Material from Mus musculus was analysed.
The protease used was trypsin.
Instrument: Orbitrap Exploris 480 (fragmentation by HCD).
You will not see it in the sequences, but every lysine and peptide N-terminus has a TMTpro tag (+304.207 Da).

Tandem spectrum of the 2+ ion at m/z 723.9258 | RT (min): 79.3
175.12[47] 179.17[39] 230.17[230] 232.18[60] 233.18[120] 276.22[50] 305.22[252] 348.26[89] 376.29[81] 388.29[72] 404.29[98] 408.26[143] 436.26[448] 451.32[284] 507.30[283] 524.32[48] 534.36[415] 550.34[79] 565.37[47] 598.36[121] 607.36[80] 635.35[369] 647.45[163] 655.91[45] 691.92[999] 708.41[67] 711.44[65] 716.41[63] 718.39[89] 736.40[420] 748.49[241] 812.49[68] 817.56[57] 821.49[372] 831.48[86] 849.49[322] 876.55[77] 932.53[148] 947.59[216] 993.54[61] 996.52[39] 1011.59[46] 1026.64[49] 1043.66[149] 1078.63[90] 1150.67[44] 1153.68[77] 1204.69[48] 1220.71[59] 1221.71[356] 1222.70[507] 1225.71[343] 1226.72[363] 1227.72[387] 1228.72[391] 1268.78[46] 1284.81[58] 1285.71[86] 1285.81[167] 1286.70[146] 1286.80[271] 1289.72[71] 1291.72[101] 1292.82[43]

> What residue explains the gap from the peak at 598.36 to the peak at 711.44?
Here the gap is 113.08, a match for leucine or isoleucine (L/I) with its residue mass of 113.08.

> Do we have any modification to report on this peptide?
Affirmative: oxidation on M6.

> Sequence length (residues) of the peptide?
Residues: 7.

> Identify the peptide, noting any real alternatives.
MAQTIM[Oxidation]K
Match confidence: near certain
Other contenders: none

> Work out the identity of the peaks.
691.92 -> prec-CH4SO++ | 436.26 -> b1+ | 736.40 -> b4+ | 534.36 -> y2-CH4SO+ | 821.49 -> a5+ | 635.35 -> b3+ | 849.49 -> b5+ | 451.32 -> y1+ | 507.30 -> b2+ | 305.22 -> whole tag | 748.49 -> y4-CH4SO+ | 947.59 -> y6-CH4SO+ | 647.45 -> y3-CH4SO+ | 932.53 -> b6-CH4SO+ | 408.26 -> a1+ | 598.36 -> y2+ | 718.39 -> b4-H2O+ | 831.48 -> b5-H2O+ | 607.36 -> a3+ | 876.55 -> y5-CH4SO+ | 812.49 -> y4+ | 708.41 -> a4+ | 711.44 -> y3+ | 1011.59 -> y6+ | 996.52 -> b6+